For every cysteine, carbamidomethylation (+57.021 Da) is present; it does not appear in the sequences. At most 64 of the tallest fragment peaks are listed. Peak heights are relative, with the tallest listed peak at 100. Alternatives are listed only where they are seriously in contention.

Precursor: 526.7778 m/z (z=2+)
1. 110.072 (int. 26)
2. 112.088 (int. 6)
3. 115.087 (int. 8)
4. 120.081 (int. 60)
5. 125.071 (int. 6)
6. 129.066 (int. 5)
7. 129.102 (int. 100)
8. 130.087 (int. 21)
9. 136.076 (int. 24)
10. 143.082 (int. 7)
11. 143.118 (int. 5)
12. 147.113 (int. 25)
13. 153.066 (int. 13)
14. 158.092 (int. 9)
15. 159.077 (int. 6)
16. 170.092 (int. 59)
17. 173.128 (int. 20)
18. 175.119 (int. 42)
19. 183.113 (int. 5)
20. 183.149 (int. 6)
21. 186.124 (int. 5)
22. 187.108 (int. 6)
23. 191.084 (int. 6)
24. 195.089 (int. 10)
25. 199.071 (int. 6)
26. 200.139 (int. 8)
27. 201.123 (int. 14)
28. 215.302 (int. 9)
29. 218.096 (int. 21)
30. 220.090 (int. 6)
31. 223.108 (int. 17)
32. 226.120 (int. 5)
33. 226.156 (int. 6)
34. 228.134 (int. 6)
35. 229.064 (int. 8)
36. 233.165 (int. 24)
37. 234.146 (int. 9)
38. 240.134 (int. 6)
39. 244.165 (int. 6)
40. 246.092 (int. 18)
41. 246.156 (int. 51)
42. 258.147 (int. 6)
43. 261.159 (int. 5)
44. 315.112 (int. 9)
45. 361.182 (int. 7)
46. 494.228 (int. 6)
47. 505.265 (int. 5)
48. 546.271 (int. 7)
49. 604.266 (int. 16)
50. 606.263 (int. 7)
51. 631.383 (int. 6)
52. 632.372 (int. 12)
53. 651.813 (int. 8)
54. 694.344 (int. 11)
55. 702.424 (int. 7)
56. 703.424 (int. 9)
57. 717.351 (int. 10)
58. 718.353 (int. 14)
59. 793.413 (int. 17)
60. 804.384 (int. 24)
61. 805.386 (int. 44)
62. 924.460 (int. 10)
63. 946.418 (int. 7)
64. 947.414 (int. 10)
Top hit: KMVSISMEK
Estimated probability: 90%
Modifications: none | Monoisotopic mass: 1051.5406 Da | Precursor error: +0.4 ppm | Explained intensity: 21% | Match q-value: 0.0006 | Taxon: Brachypodium distachyon
What each peak is:
1. 110.072 (int. 26) "unknown"
2. 112.088 (int. 6) "unknown"
3. 115.087 (int. 8) "unknown"
4. 120.081 (int. 60) "unknown"
5. 125.071 (int. 6) "unknown"
6. 129.066 (int. 5) "unknown"
7. 129.102 (int. 100) "y1-18"
8. 130.087 (int. 21) "y1-17"
9. 136.076 (int. 24) "unknown"
10. 143.082 (int. 7) "unknown"
11. 143.118 (int. 5) "unknown"
12. 147.113 (int. 25) "y1"
13. 153.066 (int. 13) "unknown"
14. 158.092 (int. 9) "unknown"
15. 159.077 (int. 6) "unknown"
16. 170.092 (int. 59) "unknown"
17. 173.128 (int. 20) "unknown"
18. 175.119 (int. 42) "unknown"
19. 183.113 (int. 5) "unknown"
20. 183.149 (int. 6) "unknown"
21. 186.124 (int. 5) "unknown"
22. 187.108 (int. 6) "unknown"
23. 191.084 (int. 6) "unknown"
24. 195.089 (int. 10) "unknown"
25. 199.071 (int. 6) "unknown"
26. 200.139 (int. 8) "unknown"
27. 201.123 (int. 14) "unknown"
28. 215.302 (int. 9) "unknown"
29. 218.096 (int. 21) "unknown"
30. 220.090 (int. 6) "unknown"
31. 223.108 (int. 17) "unknown"
32. 226.120 (int. 5) "unknown"
33. 226.156 (int. 6) "unknown"
34. 228.134 (int. 6) "unknown"
35. 229.064 (int. 8) "unknown"
36. 233.165 (int. 24) "unknown"
37. 234.146 (int. 9) "unknown"
38. 240.134 (int. 6) "unknown"
39. 244.165 (int. 6) "unknown"
40. 246.092 (int. 18) "unknown"
41. 246.156 (int. 51) "unknown"
42. 258.147 (int. 6) "y2-18"
43. 261.159 (int. 5) "unknown"
44. 315.112 (int. 9) "unknown"
45. 361.182 (int. 7) "unknown"
46. 494.228 (int. 6) "y4"
47. 505.265 (int. 5) "unknown"
48. 546.271 (int. 7) "unknown"
49. 604.266 (int. 16) "unknown"
50. 606.263 (int. 7) "unknown"
51. 631.383 (int. 6) "unknown"
52. 632.372 (int. 12) "unknown"
53. 651.813 (int. 8) "unknown"
54. 694.344 (int. 11) "y6"
55. 702.424 (int. 7) "unknown"
56. 703.424 (int. 9) "unknown"
57. 717.351 (int. 10) "unknown"
58. 718.353 (int. 14) "unknown"
59. 793.413 (int. 17) "y7"
60. 804.384 (int. 24) "unknown"
61. 805.386 (int. 44) "unknown"
62. 924.460 (int. 10) "y8"
63. 946.418 (int. 7) "unknown"
64. 947.414 (int. 10) "unknown"
Probable second peptide in the scan: NMSINEDAR, 2+, precursor 525.24. Ions: y1 175.119, b2 246.092, y2 246.156, y3 361.182, y5 604.266, y6 717.351, y7 804.384

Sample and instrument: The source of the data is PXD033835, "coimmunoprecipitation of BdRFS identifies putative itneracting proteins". organism=Brachypodium distachyon. Co-IP eluates run briefly on 12.5% SDS-PAGE, excised as single band, reduced, alkylated, in-gel trypsin digested; nanoLC on C18 PepMap 25 cm, 30 min gradient; Q Exactive HF-X top-15 DDA with HCD. Experimental condition: material: leaf; health: healthy; extract: co-immunoprecipitation eluate, in-gel trypsin digest. Digestion enzyme: trypsin. The experiment used HCD for fragmentation.